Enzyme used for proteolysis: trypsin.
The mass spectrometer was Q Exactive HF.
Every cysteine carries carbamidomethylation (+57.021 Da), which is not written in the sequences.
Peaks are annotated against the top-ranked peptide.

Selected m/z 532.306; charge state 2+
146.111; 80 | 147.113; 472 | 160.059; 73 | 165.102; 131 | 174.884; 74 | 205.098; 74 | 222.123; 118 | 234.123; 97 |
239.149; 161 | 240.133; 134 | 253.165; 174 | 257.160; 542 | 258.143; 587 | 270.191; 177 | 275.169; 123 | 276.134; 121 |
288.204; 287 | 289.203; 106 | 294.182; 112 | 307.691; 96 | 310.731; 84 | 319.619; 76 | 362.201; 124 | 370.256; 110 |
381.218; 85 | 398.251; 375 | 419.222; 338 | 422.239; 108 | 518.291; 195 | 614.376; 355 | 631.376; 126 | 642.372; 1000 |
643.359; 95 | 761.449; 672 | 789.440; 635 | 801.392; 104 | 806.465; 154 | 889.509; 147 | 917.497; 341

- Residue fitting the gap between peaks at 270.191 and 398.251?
  The distance between the peaks is 128.060, which fits the residue mass of glutamine (Q), 128.059.

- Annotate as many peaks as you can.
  {"147.113": "y1", "275.169": "y2", "422.239": "y3", "270.191": "b2", "398.251": "b3", "642.372": "b5", "789.440": "b6", "917.497": "b7", "257.160": "y2-H2O", "258.143": "y2-NH3", "253.165": "b2-NH3", "239.149": "b4-H2O^2", "370.256": "a3", "614.376": "a5", "761.449": "a6", "889.509": "a7", "276.134": "int. FQ"}

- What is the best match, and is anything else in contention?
  LRQPFFQK
ID confidence: confident, 99%

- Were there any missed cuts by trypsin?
  Number missed: 1, directly after R2.

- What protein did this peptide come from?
  Protein SET (SET, Q01105), residues 76 to 83; it is shared, with other genes numbering 1.